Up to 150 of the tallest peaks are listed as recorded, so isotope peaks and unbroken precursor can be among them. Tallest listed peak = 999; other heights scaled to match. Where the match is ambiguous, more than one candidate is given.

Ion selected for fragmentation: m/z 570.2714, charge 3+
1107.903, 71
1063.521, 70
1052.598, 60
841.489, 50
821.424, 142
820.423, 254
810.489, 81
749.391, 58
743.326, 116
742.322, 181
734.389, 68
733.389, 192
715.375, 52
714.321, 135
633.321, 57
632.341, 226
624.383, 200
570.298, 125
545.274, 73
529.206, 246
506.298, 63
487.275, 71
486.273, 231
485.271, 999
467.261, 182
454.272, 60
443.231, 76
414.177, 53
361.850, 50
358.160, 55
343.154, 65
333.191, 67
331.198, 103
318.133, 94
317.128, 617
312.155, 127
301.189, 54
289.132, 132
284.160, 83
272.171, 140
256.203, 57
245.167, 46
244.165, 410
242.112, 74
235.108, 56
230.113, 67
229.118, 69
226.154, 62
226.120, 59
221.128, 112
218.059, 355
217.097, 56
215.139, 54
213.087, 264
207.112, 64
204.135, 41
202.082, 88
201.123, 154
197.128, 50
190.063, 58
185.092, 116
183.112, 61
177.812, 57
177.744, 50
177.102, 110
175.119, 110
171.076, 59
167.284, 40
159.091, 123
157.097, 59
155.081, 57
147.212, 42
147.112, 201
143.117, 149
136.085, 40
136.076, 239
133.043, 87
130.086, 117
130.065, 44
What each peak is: 147.112 (y(1)), 244.165 (y(2)), 331.198 (y(3)), 485.271 (y(5)), 632.341 (y(6)), 733.389 (y(7)), 820.423 (y(8)), 218.059 (b(2)), 317.128 (b(3)), 414.177 (b(4)), 529.206 (b(5)), 742.322 (b(8)), 130.086 (y(1)-NH3), 226.154 (y(2)-H2O), 157.097 (y(3)-H2O++), 467.261 (y(5)-H2O), 715.375 (y(7)-H2O), 1063.521 (y(11)-H2O), 133.043 (a(1)), 190.063 (a(2)), 289.132 (a(3)), 714.321 (a(8)), 155.081 (PG internal), 185.092 (SP internal), 197.128 (VP internal), 207.112 (FS-CO internal), 213.087 (PD internal), 217.097 (FS-H2O internal), 235.108 (FS internal), 242.112 (PGS internal), 312.155 (VPD internal), 245.167 (y(2) isotope), 318.133 (b(3) isotope), 486.273 (y(5) isotope), 487.275 (y(5) 2nd isotope), 734.389 (y(7) isotope), 743.326 (b(8) isotope), 821.424 (y(8) isotope)
Potential peptides:
1) C[Carbamidomethyl]GVPDVGGFSTFPGSPK: confident, 99%
Formula: C76H113N19O24S
Theoretical neutral mass: 1707.7927 Da
Error: -0.2 ppm
Share of listed intensity explained: 66%
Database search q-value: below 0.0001

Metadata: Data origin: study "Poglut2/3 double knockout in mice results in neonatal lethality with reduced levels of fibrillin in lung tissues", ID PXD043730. The biological source of the sample is Mus musculus. Proteolysis: trypsin. Instrument: Q Exactive (fragmentation by HCD).